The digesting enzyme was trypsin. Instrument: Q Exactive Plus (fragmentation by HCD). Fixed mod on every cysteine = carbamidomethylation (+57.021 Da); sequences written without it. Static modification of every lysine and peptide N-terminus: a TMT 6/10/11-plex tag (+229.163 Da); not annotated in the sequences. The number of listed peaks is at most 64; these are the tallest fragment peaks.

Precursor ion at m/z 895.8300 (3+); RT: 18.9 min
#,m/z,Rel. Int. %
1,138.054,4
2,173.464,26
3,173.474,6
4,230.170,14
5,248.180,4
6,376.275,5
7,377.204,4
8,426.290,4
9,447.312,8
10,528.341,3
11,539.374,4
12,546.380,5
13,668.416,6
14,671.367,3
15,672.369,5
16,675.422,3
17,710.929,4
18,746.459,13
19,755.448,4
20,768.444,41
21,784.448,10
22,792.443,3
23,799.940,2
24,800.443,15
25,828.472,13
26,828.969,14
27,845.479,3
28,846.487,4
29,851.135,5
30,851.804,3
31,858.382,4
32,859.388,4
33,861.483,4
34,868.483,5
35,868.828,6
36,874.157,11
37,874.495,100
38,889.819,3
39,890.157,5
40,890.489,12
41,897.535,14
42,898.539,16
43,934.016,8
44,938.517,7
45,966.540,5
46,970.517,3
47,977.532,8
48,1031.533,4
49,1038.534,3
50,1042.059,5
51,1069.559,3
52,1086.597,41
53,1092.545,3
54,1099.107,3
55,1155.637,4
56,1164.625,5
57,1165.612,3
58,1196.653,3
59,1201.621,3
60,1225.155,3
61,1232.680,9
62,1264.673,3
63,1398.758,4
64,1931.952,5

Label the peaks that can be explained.
874.495 is precursor-CH4SO+++ | 1086.597 is y8+ | 800.443 is b10++ | 230.170 is cleaved tag | 828.969 is y11++ iso1 | 746.459 is y5+ | 828.472 is y11++ | 890.489 is precursor-NH3+++ iso1 | 934.016 is y13++ | 977.532 is y14++ | 447.312 is y2+ | 668.416 is b4-CH4SO+ | 890.157 is precursor-NH3+++ | 376.275 is y1+ | 966.540 is b7-CH4SO+ | 546.380 is y3+ | 1042.059 is y15++ | 755.448 is b5-CH4SO+ | 861.483 is y6+ | 539.374 is b3-CH4SO+ | 377.204 is b1+ | 426.290 is b2-CH4SO+ | 970.517 is b13++ | 889.819 is precursor-H2O+++ | 1201.621 is y9+ | 675.422 is y4+

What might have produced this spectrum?
M[+15.9949]LLESPNPKDPQDAEVAK
Match probability: 99%